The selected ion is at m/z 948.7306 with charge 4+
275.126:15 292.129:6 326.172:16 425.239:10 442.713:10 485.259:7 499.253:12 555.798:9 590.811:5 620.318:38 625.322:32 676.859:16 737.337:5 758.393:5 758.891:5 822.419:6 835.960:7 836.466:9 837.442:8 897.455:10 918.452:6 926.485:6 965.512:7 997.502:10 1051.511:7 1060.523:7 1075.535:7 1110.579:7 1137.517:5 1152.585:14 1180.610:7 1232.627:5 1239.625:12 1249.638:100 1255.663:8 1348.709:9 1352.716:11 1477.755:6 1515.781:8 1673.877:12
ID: HHPLHDFILELYQTGSTEPVEVPPELC(+71.04)HGIQGK
Match confidence: medium, 65%
Observed mass: 3790.893 Da
Fragment matches:
275.13	b2
292.13	int. YQ
326.17	int. EPV
425.24	int. PVEV
442.71	b7++
485.26	b4
499.25	b8++
555.80	b9++
620.32	b10++
625.32	y11++
676.86	b11++
737.34	b6
758.39	b12++
758.89	b12++ 13C
822.42	b13++
837.44	y15++
926.49	y8
997.50	b8
1051.51	b18-NH3++
1110.58	b9
1152.59	y10
1232.63	y11-NH3
1239.63	b10
1249.64	y11
1348.71	y12
1352.72	b11
1477.76	y13
1515.78	b12
1673.88	y15

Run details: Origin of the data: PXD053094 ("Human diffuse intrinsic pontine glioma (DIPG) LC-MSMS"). The sample originates from Homo sapiens. Conditions of this sample: material: anti-Flag immunoprecipitate from whole-cell lysate; extract: Flag affinity pull-down, SDS-PAGE gel bands. Digest: trypsin. The instrument was Q Exactive HF, and the fragmentation method was HCD.